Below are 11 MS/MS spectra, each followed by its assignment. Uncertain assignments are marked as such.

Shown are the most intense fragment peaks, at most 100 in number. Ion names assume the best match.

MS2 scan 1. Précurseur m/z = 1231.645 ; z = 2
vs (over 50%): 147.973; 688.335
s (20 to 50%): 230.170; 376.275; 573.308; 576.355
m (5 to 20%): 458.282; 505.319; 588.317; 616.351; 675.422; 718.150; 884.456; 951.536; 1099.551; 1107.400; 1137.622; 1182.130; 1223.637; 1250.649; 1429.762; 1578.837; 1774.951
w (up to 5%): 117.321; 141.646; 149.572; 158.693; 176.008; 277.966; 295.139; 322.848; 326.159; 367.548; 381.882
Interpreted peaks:
376.28: y1+
505.32: y2+
576.36: y3+
675.42: y4+
951.54: y6+
1250.65: y9+
1578.84: y12+
1774.95: y14+
458.28: b1+
573.31: b2+
688.34: b3+
884.46: b5+
1099.55: b7+
230.17: cleaved tag
Peptide matches:
- (tmt)-K(succ)DDPVTNLNNAFEVAEK(tmt) (prob. 90%)
Chemical formula: C102[13C]8H174N24[15N]2O37
Bond coverage: 11 of 16
Measured neutral mass: 2461.275 Da
Residues the ladder does not order: P4-V5, T6-N7, N9-A11, F12-E13

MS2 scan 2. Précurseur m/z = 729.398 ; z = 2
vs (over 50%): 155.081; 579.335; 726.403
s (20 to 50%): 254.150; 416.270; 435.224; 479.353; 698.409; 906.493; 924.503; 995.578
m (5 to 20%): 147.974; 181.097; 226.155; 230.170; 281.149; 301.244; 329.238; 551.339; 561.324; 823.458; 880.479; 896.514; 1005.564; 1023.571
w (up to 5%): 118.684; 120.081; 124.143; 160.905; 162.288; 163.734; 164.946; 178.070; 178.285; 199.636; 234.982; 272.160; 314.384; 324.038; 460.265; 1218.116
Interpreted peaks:
281.15: y2+
435.22: y4+
329.24: b1+
416.27: b2+
579.34: b3+
726.40: b4+
823.46: b5+
924.50: b6+
1023.57: b7+
561.32: b3-H2O+
906.49: b6-H2O+
1005.56: b7-H2O+
301.24: a1+
551.34: a3+
698.41: a4+
896.51: a6+
995.58: a7+
155.08: int PG
254.15: int VPG
120.08: F immonium
230.17: cleaved tag
Peptide matches:
- (tmt)-VSYFPTVPGVY (prob. 99%)
Chemical formula: C69[13C]4H105N12[15N]O18
Bond coverage: 8 of 10
Measured neutral mass: 1456.781 Da
Residues the ladder does not order: P8-G9, V10-Y11

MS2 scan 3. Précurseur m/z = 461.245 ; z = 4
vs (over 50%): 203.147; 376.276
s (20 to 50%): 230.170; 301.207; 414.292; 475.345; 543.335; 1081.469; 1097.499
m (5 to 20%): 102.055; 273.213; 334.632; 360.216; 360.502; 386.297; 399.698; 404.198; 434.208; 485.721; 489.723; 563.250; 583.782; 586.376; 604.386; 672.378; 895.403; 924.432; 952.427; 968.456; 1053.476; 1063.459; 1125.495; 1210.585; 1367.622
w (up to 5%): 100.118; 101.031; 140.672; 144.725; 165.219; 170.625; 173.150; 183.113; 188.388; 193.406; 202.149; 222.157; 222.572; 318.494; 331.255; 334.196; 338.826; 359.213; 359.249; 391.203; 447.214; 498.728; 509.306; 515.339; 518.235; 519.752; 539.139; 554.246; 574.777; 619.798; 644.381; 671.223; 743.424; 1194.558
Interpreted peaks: no assignments
Peptide matches: unknown
Measured neutral mass: 1840.951 Da

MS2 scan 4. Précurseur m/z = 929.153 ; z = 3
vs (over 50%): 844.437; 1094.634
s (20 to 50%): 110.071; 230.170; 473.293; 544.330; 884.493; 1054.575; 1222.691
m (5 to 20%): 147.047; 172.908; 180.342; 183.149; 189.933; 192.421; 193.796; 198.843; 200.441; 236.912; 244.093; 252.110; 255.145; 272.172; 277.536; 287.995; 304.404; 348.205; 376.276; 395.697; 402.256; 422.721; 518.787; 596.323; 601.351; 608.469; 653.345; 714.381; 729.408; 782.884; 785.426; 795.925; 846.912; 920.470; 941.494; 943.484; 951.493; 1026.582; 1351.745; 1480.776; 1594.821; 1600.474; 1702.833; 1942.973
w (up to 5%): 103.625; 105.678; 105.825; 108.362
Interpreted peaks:
272.17: y2+
785.43: y8+
884.49: y9+
1094.63: y11+
1222.69: y12+
1351.75: y13+
1480.78: y14+
1594.82: y15+
402.26: b2+
473.29: b3+
544.33: b4+
601.35: b5+
729.41: b6+
844.44: b7+
941.49: b8+
1054.58: b9+
596.32: b10++
653.35: b11++
255.15: y2-NH3+
1026.58: a9+
244.09: int QD
252.11: int HN
348.21: int PLH
110.07: H immonium
230.17: cleaved tag
Peptide matches:
- (tmt)-TAAAGQDPLHNEEQPIVAGSVAQPR (prob. 99%)
Chemical formula: C116[13C]4H194N35[15N]O40
Bond coverage: 16 of 24
Measured neutral mass: 2784.437 Da
Residues the ladder does not order: T1-A2, P15-I16, A18-Q23, P24-R25

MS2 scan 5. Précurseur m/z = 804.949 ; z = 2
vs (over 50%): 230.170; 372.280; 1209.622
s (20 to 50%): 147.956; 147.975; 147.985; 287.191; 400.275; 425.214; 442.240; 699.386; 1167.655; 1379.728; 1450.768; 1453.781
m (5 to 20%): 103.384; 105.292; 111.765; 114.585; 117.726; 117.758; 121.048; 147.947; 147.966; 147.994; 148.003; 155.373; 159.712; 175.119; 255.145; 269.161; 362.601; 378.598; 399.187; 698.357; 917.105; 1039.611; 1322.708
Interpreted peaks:
175.12: y1+
442.24: y4+
698.36: y7+
1209.62: y12+
1322.71: y13+
287.19: b1+
400.28: b2+
699.39: b5+
1167.66: b10+
255.15: y2-NH3+
425.21: y4-NH3+
372.28: a2+
399.19: int P(ox)GEV
230.17: cleaved tag
Peptide matches:
- (tmt)-GLP(ox)GEVLGAQP(ox)GPR (prob. 70%)
Measured neutral mass: 1607.883 Da

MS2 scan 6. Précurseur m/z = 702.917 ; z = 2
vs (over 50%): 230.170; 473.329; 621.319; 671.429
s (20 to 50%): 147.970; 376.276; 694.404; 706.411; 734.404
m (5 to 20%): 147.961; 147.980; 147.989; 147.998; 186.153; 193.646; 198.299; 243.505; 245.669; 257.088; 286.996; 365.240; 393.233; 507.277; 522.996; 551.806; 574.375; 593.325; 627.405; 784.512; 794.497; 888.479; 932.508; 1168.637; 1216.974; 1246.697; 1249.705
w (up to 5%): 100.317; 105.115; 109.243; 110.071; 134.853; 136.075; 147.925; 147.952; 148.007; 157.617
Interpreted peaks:
376.28: y1+
473.33: y2+
574.38: y3+
671.43: y4+
784.51: y5+
393.23: b1+
507.28: b2+
621.32: b3+
734.40: b4+
932.51: b6+
365.24: a1+
593.33: a3+
706.41: a4+
694.40: precursor-NH3++
136.08: Y immonium
230.17: cleaved tag
Peptide matches:
- (tmt)-YNNLPTPK(tmt) (prob. 99%)
Chemical formula: C59[13C]8H107N13[15N]2O17
Bond coverage: 7 of 7
Measured neutral mass: 1403.819 Da
Residues the ladder does not order: none

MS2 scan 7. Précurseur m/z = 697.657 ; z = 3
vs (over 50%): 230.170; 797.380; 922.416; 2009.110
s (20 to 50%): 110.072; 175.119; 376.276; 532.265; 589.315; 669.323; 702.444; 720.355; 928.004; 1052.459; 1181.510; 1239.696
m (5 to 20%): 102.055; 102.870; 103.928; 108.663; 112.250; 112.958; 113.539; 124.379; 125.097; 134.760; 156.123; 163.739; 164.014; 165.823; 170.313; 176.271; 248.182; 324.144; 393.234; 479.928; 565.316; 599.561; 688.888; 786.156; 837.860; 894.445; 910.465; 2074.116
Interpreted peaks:
175.12: y1+
532.27: y4+
669.32: y5+
797.38: y7+
910.47: y8+
589.32: b4+
720.36: b5+
922.42: b7+
102.06: E immonium
110.07: H immonium
230.17: cleaved tag
Peptide matches:
- (tmt)-SQGSMSDEELGAHWNGR selected as M+1 (prob. 99%)
Chemical formula: C83[13C]4H133N26[15N]O31S
Bond coverage: 8 of 16
Measured neutral mass: 2089.949 Da (M+1 peak)
Residues the ladder does not order: S1-S4, S6-D7, G11-A12, W14-G16

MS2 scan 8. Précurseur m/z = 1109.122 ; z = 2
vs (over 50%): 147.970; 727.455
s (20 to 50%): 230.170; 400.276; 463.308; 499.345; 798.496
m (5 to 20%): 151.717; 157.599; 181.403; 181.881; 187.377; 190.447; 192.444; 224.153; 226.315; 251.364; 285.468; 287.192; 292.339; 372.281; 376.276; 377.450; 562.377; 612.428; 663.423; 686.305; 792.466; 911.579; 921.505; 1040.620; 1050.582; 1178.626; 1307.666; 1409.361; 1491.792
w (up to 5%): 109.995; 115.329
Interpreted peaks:
376.28: y1+
463.31: y2+
562.38: y3+
663.42: y4+
792.47: y5+
921.51: y6+
287.19: b1+
400.28: b2+
499.35: b3+
612.43: b4+
727.46: b5+
798.50: b6+
911.58: b7+
1040.62: b8+
372.28: a2+
230.17: cleaved tag
Peptide matches:
- (tmt)-GIVLDALEQQEETVSK(tmt) (prob. 99%)
Chemical formula: C91[13C]8H167N21[15N]2O33
Bond coverage: 14 of 15
Measured neutral mass: 2216.229 Da
Residues the ladder does not order: none

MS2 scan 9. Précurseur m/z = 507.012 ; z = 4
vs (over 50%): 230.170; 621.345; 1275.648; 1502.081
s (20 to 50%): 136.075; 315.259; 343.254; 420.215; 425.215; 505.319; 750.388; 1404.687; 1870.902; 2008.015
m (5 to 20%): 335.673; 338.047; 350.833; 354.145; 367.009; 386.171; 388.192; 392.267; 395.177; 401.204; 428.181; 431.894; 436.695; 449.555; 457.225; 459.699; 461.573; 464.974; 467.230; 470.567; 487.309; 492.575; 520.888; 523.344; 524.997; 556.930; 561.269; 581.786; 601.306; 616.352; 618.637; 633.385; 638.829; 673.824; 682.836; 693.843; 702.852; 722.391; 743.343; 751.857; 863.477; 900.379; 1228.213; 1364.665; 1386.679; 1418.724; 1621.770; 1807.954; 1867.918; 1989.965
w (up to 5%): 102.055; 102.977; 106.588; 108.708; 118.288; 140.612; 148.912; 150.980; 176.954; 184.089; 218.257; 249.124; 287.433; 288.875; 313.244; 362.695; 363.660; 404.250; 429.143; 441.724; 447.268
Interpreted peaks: no assignments
Peptide matches: no reliable match
Measured neutral mass: 2024.019 Da

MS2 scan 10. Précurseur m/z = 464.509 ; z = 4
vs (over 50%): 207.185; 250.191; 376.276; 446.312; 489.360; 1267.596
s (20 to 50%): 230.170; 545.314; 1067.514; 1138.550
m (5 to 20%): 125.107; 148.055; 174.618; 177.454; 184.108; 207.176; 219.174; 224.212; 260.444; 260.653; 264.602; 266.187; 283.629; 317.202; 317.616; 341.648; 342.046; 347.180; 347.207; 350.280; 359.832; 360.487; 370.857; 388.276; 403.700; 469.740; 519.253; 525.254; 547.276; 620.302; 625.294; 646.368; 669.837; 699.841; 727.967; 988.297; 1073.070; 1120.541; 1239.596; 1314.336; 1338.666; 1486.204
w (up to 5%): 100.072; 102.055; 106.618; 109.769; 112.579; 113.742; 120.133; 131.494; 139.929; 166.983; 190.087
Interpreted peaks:
376.28: y1+
489.36: y2+
317.20: b1+
545.31: b3+
1067.51: b7+
1138.55: b8+
1267.60: b9+
1120.54: b8-H2O+
388.28: a2+
1239.60: a9+
102.06: E immonium
230.17: cleaved tag
Peptide matches:
- (tmt)-SVEELLEAEVLK(tmt) + a calcium ion in place of two protons (+37.947 Da) (site open) (prob. 90%)
Measured neutral mass: 1854.007 Da

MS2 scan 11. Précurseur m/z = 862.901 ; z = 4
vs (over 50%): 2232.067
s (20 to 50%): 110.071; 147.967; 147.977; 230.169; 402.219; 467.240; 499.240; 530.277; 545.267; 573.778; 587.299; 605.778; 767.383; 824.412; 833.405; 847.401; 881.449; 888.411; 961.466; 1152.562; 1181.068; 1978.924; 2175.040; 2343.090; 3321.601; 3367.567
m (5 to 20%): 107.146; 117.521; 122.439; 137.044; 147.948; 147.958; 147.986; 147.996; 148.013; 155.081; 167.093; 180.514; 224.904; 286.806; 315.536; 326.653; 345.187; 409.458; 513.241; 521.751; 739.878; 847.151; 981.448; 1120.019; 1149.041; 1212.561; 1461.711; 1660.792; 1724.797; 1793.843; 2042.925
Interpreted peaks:
345.19: y3+
2042.93: y20+
1120.02: y22++
1212.56: y24++
402.22: b2+
530.28: b3+
587.30: b4+
888.41: b7+
513.24: b8++
605.78: b10++
881.45: y9-CH4SO+
1152.56: y12-CH4SO+
1793.84: y18-CH4SO+
1978.92: y20-CH4SO+
2175.04: y22-CH4SO+
2232.07: y23-CH4SO+
767.38: b6-CH4SO+
824.41: b7-CH4SO+
961.47: b8-CH4SO+
1724.80: precursor++
110.07: H immonium
230.17: cleaved tag
Peptide matches:
- (tmt)-GDQGPM(ox)GHQGPVGQEGEP(ox)GRP(ox)GTP(ox)GLP(ox)GM(ox)P(ox)GR (prob. 20%)
- (tmt)-GDQGP(ox)MGHQGPVGQEGEP(ox)GRP(ox)GTP(ox)GLP(ox)GM(ox)P(ox)GR (prob. 5%)
Measured neutral mass: 3447.575 Da

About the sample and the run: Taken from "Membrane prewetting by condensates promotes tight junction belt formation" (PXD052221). Source species: Canis lupus familiaris. The peptides come from proteins digested with trypsin. Spectra from Orbitrap Fusion Lumos.